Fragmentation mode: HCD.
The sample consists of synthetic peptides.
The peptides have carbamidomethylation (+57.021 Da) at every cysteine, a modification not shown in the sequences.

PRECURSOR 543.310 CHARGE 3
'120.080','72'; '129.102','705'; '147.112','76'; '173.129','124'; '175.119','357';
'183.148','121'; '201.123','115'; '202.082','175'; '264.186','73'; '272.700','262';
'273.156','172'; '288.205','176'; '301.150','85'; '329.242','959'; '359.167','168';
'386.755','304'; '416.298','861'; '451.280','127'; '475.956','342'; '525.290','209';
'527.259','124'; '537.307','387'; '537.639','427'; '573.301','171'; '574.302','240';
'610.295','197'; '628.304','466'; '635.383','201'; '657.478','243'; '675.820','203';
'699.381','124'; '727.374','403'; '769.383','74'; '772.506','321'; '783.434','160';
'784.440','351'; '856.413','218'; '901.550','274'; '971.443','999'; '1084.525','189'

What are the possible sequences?
SDRPATVEDLKKLR (confidence 0.99)

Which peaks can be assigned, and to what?
175.119 -> y1, 288.205 -> y2, 416.298 -> y3, 272.700 -> y4^2, 657.478 -> y5, 329.242 -> y5^2, 772.506 -> y6, 386.755 -> y6^2, 901.550 -> y7, 451.280 -> y7^2, 635.383 -> y11^2, 475.956 -> y12^3, 359.167 -> b3, 527.259 -> b5, 628.304 -> b6, 727.374 -> b7, 856.413 -> b8, 971.443 -> b9, 1084.525 -> b10, 264.186 -> y4-NH3^2, 610.295 -> b6-H2O, 699.381 -> a7, 537.307 -> prec-H2O^3, 537.639 -> prec-NH3^3, 173.129 -> internal TV-CO, 201.123 -> internal TV